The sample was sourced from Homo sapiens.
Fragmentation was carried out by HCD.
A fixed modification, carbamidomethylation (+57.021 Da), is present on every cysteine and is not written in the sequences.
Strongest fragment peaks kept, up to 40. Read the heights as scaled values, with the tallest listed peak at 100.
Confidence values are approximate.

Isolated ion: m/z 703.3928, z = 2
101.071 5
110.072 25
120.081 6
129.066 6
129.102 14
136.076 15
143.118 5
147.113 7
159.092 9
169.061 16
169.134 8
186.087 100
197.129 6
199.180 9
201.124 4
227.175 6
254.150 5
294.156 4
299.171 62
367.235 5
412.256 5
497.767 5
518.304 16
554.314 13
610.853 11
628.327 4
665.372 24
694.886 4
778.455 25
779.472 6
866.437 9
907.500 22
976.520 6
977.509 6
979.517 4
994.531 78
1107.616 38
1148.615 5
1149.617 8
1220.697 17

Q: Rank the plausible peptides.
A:
1. GQLLSELFTNRK [very likely, 90%]
2. GQLISELFTNRK [long shot, 10%]

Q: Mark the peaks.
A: 186.09 (b2), 994.53 (y8), 299.17 (b3), 1107.62 (y9), 778.46 (y6), 665.37 (y5), 907.50 (y7), 1220.70 (y10), 169.06 (b2-17), 518.30 (y4), 129.10 (y1-18), 554.31 (y9^2+), 610.85 (y10^2+), 199.18 (internal LL-28), 147.11 (y1), 120.08 (immonium F), 227.18 (internal LL), 976.52 (y8-18), 977.51 (y8-17), 101.07 (immonium Q), 497.77 (y8^2+), 412.26 (b4), 694.89 (precursor-17^2+), 201.12 (internal LS), 628.33 (b6)

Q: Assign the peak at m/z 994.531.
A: m/z 994.531 corresponds to y8, i.e. the last 8 residues (SELFTNRK), charge 1+.

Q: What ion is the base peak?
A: m/z 186.087: b2, the first 2 residues (GQ), charge 1+.

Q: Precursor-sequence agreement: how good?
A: The m/z should be 703.3935 in theory, so the error is -1.0 ppm.

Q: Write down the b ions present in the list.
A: b2, b3, b4 and b6.